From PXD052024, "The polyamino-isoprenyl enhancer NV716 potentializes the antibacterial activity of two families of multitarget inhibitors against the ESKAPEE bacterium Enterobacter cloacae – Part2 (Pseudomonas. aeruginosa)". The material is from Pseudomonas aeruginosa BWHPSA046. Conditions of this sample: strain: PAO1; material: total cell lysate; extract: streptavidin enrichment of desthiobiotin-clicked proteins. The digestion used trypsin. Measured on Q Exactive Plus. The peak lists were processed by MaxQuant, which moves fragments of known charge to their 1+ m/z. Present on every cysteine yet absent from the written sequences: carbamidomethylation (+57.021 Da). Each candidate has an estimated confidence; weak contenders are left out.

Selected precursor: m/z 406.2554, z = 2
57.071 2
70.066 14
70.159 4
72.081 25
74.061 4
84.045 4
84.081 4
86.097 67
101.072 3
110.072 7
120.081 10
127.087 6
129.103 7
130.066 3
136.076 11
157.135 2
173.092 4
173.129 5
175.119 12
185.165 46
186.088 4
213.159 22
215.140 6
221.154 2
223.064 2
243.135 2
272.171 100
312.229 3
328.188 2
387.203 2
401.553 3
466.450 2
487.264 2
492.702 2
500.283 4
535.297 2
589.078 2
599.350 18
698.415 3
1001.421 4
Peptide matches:
1. IVVIDPR | 0.99
PTMs: none | Molecular formula: C37H66N10O10 | Theoretical neutral mass: 810.4963 Da | Error: -0.1 ppm | Backbone bonds with an ion: 5 of 6 | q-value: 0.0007 | Neutral mass: 810.496 Da
Fragment assignments: 70.07 -> immonium P, 72.08 -> immonium V, 86.10 -> immonium L/I, 175.12 -> y1, 185.17 -> a2, 213.16 -> b2, 272.17 -> y2, 312.23 -> b3, 328.19 -> internal VID, 500.28 -> y4, 599.35 -> y5, 698.42 -> y6